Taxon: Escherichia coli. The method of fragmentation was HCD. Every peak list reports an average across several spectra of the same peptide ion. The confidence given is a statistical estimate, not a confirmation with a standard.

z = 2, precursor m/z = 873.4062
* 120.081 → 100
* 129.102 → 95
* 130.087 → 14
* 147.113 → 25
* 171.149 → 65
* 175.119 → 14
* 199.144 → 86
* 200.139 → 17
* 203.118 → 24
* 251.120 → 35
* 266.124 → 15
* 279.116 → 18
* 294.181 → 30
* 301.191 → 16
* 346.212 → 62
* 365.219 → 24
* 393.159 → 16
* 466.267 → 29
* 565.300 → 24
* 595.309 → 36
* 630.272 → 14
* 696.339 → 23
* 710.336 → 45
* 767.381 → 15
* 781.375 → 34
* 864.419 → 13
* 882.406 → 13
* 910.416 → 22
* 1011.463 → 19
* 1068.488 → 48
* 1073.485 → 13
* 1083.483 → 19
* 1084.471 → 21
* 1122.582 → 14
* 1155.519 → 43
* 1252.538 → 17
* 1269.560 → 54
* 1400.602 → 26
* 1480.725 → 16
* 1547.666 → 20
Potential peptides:
* VVFMNSGTEAN(deam)ETAFK (confident)
Mods: deamidation on N11; Elemental formula: C76H116N18O27S; Calculated monoisotopic mass: 1744.7978 Da; Share of listed intensity explained: 78%; Source protein: Acetylornithine/succinyldiaminopimelate aminotransferase (argD, P18335); Taxon: Escherichia coli; Stretches of unproven order: none
Identified fragments:
imm F 120.081
y1-H2O 129.102
y1-NH3 130.087
y1 147.113
a2 171.149
b2 199.144
internal-FM-CO 251.120
internal-FM 279.116
y2 294.181
b3 346.212
y3 365.219
internal-FMN 393.159
y4 466.267
y5 595.309
y6 710.336
y7 781.375
y8 910.416
y9 1011.463
y10 1068.488
y11 1155.519
y12-NH3 1252.538
y12 1269.560
y13 1400.602
y14 1547.666